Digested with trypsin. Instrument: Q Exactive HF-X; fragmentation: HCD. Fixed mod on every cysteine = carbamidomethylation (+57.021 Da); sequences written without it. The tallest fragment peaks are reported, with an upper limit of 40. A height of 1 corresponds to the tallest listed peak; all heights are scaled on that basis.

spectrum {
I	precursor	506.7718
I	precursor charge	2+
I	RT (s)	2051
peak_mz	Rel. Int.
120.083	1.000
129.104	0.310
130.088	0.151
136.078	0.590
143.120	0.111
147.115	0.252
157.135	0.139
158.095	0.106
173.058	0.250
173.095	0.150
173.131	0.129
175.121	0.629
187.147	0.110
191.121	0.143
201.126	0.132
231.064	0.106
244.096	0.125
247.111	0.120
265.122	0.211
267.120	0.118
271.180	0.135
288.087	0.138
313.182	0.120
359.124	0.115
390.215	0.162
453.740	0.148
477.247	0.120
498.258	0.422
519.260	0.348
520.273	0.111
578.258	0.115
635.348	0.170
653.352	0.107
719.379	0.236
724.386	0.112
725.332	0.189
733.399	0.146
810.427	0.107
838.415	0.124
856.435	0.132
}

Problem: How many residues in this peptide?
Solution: Number of residues: 7.

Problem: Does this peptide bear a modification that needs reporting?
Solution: No modifications to list.

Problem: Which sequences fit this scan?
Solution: RYEEFIR (probable, 95%)

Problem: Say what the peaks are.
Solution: 120.08: F immonium, 136.08: Y immonium, 158.10: y1-NH3, 175.12: y1, 271.18: y2-NH3, 498.26: parent-NH3^2+, 578.26: b4, 725.33: b5, 810.43: a6, 838.42: b6, 856.44: y6

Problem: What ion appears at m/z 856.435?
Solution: The signal at m/z 856.435 is annotated y6: the last 6 residues (YEEFIR), charge 1+.

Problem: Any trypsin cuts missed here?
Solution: 1 missed, following R1.

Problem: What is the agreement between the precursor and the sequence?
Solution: Referenced to the computed m/z of 506.7642, the error is +15.1 ppm.